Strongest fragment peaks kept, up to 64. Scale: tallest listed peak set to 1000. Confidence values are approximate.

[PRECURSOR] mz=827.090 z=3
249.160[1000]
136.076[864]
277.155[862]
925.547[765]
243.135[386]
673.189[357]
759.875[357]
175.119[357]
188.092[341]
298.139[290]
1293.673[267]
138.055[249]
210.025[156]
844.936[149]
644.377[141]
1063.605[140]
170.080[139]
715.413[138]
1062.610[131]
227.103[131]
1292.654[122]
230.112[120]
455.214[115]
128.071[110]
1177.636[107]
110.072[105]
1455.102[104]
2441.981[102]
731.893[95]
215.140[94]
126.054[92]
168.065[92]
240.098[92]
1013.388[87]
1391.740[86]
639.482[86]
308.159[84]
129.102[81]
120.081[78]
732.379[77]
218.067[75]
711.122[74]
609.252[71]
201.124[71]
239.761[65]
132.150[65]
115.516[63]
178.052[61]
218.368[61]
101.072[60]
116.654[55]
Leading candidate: LYLEQGSPEAVDN(deam)HPLALQLDR [99%]
Modified residues: deamidation on N13
Elemental formula: C109H171N29O37
Calculated mass: 2478.2391 Da
Precursor neutral mass: 2478.248 Da
Annotated peaks: y1 at 175.119, y5 at 644.377, y6 at 715.413, y8 at 925.547, y9 at 1062.610, y10 at 1177.636, y11 at 1292.654, y12 at 1391.740, y13^2 at 731.893, y15^2 at 844.936, b2 at 277.155, a2 at 249.160, int LE-28 at 215.140, int PE at 227.103, int LE at 243.135, int PEA at 298.139, imm Q at 101.072, imm H at 110.072, imm Y at 136.076, y9 isotope at 1063.605

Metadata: Organism: Homo sapiens. Experimental condition: material: ejaculated spermatozoa. Digestion of the proteins employed trypsin. The spectra were recorded with HCD fragmentation.